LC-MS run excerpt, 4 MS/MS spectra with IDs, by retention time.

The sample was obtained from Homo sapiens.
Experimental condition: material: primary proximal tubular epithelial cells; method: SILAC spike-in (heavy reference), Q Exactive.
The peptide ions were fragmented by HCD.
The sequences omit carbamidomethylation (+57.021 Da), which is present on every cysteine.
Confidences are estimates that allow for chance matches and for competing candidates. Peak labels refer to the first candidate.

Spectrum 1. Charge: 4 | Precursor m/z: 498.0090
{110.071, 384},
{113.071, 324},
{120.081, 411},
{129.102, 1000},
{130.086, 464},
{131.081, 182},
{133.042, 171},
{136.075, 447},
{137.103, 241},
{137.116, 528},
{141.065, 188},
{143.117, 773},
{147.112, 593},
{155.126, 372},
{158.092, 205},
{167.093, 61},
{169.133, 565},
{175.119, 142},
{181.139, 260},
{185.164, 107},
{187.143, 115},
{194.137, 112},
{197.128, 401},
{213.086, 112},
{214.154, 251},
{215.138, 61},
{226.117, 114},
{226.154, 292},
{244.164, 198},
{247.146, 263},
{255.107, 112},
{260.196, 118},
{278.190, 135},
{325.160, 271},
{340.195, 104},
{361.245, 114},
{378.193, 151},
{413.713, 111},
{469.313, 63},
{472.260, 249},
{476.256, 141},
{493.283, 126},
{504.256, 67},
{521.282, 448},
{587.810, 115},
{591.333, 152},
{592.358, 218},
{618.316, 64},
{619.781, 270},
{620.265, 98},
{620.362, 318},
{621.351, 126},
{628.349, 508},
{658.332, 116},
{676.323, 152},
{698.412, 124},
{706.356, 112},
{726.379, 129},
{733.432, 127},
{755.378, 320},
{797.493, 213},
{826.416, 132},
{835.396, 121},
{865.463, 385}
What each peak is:
147.112: y1 +K
260.196: y2 +I
361.245: y3 +T
591.333: y5 +TE
706.356: y6 +D
835.396: y7 +E
619.781: y10²⁺ +CDK
676.323: y11²⁺ +I
129.102: y1-H2O
130.086: y1-NH3
325.160: b3-NH3
521.282: b5-NH3
733.432: b7-NH3
504.256: b9-H2O²⁺
158.092: a2
472.260: int VVIC
133.042: imm C(cam)
Candidates:
- QGRPVVICDKEDTETIK at M+1 (90%)
Order not shown by the fragments: Q1-V6, C8-K10, T13-E14

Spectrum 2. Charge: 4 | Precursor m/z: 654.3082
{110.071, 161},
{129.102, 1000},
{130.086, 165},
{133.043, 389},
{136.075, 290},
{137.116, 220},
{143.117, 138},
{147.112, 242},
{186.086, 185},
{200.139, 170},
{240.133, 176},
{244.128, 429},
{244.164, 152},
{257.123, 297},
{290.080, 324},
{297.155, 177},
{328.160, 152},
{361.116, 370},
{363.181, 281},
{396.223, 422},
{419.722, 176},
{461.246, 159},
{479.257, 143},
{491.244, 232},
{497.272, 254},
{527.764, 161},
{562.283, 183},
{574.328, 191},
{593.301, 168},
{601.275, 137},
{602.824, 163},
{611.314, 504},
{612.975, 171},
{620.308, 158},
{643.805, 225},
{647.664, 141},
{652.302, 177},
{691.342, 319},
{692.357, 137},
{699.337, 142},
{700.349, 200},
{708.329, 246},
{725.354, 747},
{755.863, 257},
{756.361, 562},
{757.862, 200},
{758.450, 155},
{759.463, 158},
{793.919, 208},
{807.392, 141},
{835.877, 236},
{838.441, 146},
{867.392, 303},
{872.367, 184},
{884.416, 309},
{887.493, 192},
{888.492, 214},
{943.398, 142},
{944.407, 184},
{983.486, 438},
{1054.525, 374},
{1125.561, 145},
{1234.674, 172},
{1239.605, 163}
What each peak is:
147.112: y1 +K
491.244: y4 +SQE
562.283: y5 +A
699.337: y6 +H
756.361: y7 +G
884.416: y8 +Q
983.486: y9 +V
1054.525: y10 +A
527.764: y10²⁺
1125.561: y11 +A
1239.605: y12 +N
620.308: y12²⁺
691.342: y14²⁺ +AA
755.863: y15²⁺ +E
835.877: y16²⁺ +C
129.102: y1-H2O
130.086: y1-NH3
867.392: y8-NH3
244.128: int AAT
257.123: int AAN
328.160: int AANA
361.116: int CEA
110.071: imm H
133.043: imm C(cam)
Candidates:
- (+42.01)-M(+15.99)VAAATNNLCEAANAAVQGHASQEK (99%)
Order not shown by the fragments: M1-L9, S22-E24

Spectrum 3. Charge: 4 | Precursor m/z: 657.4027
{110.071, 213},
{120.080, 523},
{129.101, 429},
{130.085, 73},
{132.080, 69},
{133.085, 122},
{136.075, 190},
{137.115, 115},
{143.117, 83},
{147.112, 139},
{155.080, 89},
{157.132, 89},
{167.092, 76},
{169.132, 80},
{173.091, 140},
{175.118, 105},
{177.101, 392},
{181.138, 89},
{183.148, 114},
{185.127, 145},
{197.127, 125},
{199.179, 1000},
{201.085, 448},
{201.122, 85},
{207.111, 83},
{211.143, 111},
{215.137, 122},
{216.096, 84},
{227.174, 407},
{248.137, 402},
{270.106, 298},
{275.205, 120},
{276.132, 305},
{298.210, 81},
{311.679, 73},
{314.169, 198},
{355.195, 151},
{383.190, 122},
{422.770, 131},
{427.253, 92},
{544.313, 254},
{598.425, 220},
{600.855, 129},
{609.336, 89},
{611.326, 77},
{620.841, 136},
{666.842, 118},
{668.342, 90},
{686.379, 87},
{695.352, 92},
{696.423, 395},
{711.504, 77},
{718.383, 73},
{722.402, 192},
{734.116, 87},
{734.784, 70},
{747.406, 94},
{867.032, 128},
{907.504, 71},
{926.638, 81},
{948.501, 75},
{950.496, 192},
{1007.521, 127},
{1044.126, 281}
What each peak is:
147.112: y1 +K
275.205: y2 +K
598.425: y5 +PLI
711.504: y6 +I
926.638: y8 +SK
867.032: y16²⁺
1044.126: y20²⁺
696.423: y20³⁺
734.116: y21³⁺ +L
600.855: y23⁴⁺ +AE
227.174: b2 +LL
298.210: b3 +A
427.253: b4 +E
129.101: y1-H2O
130.085: y1-NH3
199.179: a2
314.169: int LAE
355.195: int PASV
110.071: imm H
Candidates:
- LLAELPASVHALTGVDLSKIPLIKK (90%)
Order not shown by the fragments: P6-V9, H10-L17, S18-K19, P21-I23

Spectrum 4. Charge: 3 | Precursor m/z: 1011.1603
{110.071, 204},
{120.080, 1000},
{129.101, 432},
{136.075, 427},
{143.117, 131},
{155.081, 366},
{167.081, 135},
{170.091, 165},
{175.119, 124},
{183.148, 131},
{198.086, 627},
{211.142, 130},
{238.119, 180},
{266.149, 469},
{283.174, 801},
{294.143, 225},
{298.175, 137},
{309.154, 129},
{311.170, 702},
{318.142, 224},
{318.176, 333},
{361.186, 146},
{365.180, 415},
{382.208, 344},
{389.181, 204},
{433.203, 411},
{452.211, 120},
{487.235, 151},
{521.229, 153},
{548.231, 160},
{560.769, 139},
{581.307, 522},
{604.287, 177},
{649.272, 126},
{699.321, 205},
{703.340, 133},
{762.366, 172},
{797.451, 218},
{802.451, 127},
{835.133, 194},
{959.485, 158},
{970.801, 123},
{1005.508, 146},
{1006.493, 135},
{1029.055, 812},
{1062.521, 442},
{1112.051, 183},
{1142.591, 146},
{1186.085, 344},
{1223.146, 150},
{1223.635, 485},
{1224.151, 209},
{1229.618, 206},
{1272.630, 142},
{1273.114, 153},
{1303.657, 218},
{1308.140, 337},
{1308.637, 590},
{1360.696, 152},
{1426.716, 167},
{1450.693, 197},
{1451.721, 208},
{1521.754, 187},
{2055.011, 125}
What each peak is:
318.176: y3 +GNK
433.203: y4 +D
548.231: y5 +D
649.272: y6 +T
762.366: y7 +L
1303.657: y12
1450.693: y13 +F
1521.754: y14 +A
1005.508: y19²⁺
1062.521: y20²⁺ +N
1112.051: y21²⁺ +V
1272.630: y24²⁺ +SSF
1308.140: y25²⁺ +A
129.101: y1-H2O
1229.618: y11-NH3
389.181: a3
361.186: int FVN
120.080: imm F
1308.637: y25²⁺+i
Candidates:
- (+42.01)-M(+15.99)NLASSFVNGFVNAAFGQDKLLTDDGNK (90%)
Order not shown by the fragments: M1-L3, S5-F7, G10-A14, G17-L21, G26-K28